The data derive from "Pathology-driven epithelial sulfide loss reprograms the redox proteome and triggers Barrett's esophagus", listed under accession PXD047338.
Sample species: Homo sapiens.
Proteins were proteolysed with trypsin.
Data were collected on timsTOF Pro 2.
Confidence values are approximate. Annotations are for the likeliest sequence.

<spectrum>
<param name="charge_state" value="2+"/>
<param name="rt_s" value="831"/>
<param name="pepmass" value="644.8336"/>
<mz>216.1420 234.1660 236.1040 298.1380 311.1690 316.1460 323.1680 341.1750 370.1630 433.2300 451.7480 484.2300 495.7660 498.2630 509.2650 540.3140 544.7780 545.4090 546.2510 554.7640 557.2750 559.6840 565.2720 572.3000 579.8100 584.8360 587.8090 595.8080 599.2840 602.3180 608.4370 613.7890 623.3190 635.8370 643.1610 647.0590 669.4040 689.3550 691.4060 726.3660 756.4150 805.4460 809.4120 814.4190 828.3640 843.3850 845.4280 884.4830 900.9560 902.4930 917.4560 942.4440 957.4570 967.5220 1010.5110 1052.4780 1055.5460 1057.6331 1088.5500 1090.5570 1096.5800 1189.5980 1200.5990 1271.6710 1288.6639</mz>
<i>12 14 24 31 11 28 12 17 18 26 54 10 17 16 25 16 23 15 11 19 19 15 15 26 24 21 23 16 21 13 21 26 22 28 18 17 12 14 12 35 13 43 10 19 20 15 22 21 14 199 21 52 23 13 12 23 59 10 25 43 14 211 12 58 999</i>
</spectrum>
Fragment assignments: {"y6": 691.4060, "y7": 805.4460, "y8": 902.4930, "y8^2": 451.7480, "y10": 1088.5500, "y10^2": 544.7780, "y11": 1189.5980, "b3": 316.1460, "b5": 484.2300, "b7": 726.3660, "b9": 942.4440, "b10": 1055.5460, "y8-H2O": 884.4830, "b3-H2O": 298.1380, "precursor-H2O^2": 635.8370, "precursor": 1288.6639}
Possible identities:
* VTDAPNKSEISK | 99%
Chemical formula: C54H93N15O21 | Bond coverage: 9 of 11 | Source protein: C-Jun-amino-terminal kinase-interacting protein 4 (SPAG9, O60271) | Location: 304-315 | Protein's organism: Homo sapiens | Stretches of unproven order: S8-E9, S11-K12